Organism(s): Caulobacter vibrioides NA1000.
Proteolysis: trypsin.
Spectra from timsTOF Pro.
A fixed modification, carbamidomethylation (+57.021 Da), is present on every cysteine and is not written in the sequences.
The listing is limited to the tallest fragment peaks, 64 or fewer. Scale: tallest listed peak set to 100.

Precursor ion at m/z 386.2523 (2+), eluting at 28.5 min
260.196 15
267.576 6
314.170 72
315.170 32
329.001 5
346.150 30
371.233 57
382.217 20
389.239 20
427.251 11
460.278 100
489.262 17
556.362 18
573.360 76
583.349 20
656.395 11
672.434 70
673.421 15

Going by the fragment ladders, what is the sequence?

The precursor ion at m/z 386.2523 carries charge 2+, so its neutral mass is 770.490 Da.

y ladder, read from the C-terminal end, beginning with water plus a proton (19.018):
y2 260.196: +241.178 = a gap (could be K + L/I, in either order)
y3 389.239: +129.043 = E
y4 460.278: +71.039 = A
y5 573.360: +113.082 = L/I
y6 672.434: +99.074 = V
Remaining mass between the last y ion and MH+: 99.06 = V

Together the steps give VVLAE[241.178 Da], with each open stretch written as its mass. L = Leu or Ile.

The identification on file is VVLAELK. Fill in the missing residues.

241.178: LK, 241.179 by calculation
Calculated mass 770.490 Da; observed 770.490 Da.

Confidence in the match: secure
Labelled peaks: 460.278 is y4, 573.360 is y5, 314.170 is internal LAE, 672.434 is y6, 371.233 is y3-H2O, 389.239 is y3, 260.196 is y2